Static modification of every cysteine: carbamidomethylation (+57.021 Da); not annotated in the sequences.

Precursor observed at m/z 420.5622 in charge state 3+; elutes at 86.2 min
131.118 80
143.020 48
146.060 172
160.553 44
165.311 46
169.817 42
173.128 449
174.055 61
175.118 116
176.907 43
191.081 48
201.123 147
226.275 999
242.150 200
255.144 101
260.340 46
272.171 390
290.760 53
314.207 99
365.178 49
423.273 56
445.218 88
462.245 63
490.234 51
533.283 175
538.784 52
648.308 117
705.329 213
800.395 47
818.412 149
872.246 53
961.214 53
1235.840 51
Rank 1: SLLQLGDAW(kyn)PR (90%)
Modifications: oxidation to kynurenine on W9
Chemical formula: C56H90N16O17
Monoisotopic mass: 1258.6670 Da
Bonds covered: 9 of 10
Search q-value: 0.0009
Species: Chlamydomonas reinhardtii
Precursor neutral mass: 1258.665 Da
Residues the ladder does not order: S1-L2
Peak identities: a2 (173.128), y2 (272.171), y6 (705.329), int(LQ) (242.150), y4 (533.283), y7 (818.412), b2 (201.123), y5 (648.308), y1 (175.118), y2-NH3 (255.144), b3 (314.207), y3-NH3 (445.218), y3 (462.245)

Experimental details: Species in the dataset: Synechocystis sp. PCC 6803 and Chlamydomonas reinhardtii. The proteins were cleaved with trypsin. How were the ions fragmented? By HCD.